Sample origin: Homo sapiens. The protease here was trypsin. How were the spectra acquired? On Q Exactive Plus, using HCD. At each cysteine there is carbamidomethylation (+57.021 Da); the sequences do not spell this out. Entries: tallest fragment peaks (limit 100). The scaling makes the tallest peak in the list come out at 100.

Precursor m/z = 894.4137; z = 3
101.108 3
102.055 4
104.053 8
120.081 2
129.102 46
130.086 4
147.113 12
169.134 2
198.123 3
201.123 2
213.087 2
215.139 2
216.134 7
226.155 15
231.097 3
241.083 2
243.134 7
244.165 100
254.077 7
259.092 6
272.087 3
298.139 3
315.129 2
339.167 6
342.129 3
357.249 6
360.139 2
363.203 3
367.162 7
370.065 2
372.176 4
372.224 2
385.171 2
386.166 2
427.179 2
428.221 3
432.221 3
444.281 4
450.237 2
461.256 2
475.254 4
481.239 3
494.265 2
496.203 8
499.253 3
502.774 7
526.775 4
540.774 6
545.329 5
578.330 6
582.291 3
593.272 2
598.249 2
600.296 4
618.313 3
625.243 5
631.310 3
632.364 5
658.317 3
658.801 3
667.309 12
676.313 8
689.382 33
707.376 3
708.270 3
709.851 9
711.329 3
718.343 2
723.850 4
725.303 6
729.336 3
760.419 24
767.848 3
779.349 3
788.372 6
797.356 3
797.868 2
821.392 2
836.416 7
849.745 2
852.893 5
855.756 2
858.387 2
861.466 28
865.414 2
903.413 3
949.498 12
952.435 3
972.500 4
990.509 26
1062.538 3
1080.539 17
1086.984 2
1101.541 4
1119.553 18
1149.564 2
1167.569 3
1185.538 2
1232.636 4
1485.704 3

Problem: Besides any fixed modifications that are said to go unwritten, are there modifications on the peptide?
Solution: Yes, the peptide bears phosphorylation on S11.

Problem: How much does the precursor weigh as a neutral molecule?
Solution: The value is 2680.219 Da, the product of (m/z − 1.00728) and 3.

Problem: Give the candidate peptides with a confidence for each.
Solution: KSFSKEELMSS[+79.9663]DLEETAGSTSIPK - highly likely, 90%; or KSFSKEELMS[+79.9663]SDLEETAGSTSIPK - less likely, 10%
Too few site-determining ions to place the modification firmly.

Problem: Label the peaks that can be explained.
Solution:
147.113 → y1
244.165 → y2
357.249 → y3
444.281 → y4
545.329 → y5
632.364 → y6
689.382 → y7
760.419 → y8
861.466 → y9
990.509 → y10
1119.553 → y11
1232.636 → y12
216.134 → b2
363.203 → b3
450.237 → b4
578.330 → b5
707.376 → b6
836.416 → b7
949.498 → b8
475.254 → b8²⁺
1080.539 → b9
540.774 → b9²⁺
1167.569 → b10
725.303 → b12²⁺
129.102 → y1-H2O
130.086 → y1-NH3
226.155 → y2-H2O
972.500 → y10-H2O
1101.541 → y11-H2O
198.123 → b2-H2O
432.221 → b4-H2O
1062.538 → b9-H2O
1149.564 → b10-H2O
676.313 → b12-H3PO4²⁺
101.108 → a1
201.123 → internal SI
213.087 → internal ET-H2O
215.139 → internal EL-CO
231.097 → internal ET
241.083 → internal EE-H2O
243.134 → internal EL
259.092 → internal EE
342.129 → internal EET-H2O
360.139 → internal EET
370.065 → internal SS[+79.9663]D
372.176 → internal EEL
102.055 → imm E
104.053 → imm M
120.081 → imm F

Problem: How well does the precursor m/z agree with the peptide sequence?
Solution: From the calculated m/z, 894.4136, an error of +0.1 ppm follows.